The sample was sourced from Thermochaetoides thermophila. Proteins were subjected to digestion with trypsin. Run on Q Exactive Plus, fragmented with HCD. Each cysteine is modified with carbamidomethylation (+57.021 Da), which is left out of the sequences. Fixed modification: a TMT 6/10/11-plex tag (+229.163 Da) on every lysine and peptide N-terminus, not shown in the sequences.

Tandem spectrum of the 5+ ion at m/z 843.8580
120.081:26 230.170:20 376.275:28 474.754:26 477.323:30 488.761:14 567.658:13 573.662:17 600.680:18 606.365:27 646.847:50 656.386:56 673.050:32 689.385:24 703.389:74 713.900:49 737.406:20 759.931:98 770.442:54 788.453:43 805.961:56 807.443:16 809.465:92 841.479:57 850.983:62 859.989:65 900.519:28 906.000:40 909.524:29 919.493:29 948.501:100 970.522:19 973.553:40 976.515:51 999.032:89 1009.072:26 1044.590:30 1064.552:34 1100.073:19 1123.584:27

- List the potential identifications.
  AAFDEGKDLLVTVQAAMGEEAAIDFKENTSK
Assignment confidence: confident

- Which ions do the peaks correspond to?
  759.931 = b10++; 809.465 = b11++; 999.032 = y14++; 703.389 = b9++; 859.989 = b12++; 850.983 = b12-H2O++; 841.479 = y11++; 656.386 = y7++; 805.961 = y10++; 770.442 = y9++; 646.847 = b8++; 713.900 = y8++; 906.000 = y12++; 973.553 = b14++; 1064.552 = y15++; 1044.590 = b16++; 909.524 = b13++; 900.519 = b13-H2O++; 376.275 = y1; 1009.072 = b15++; 120.081 = imm(F); 230.170 = whole tag; 1100.073 = y16++; 970.522 = y13++; 807.443 = y5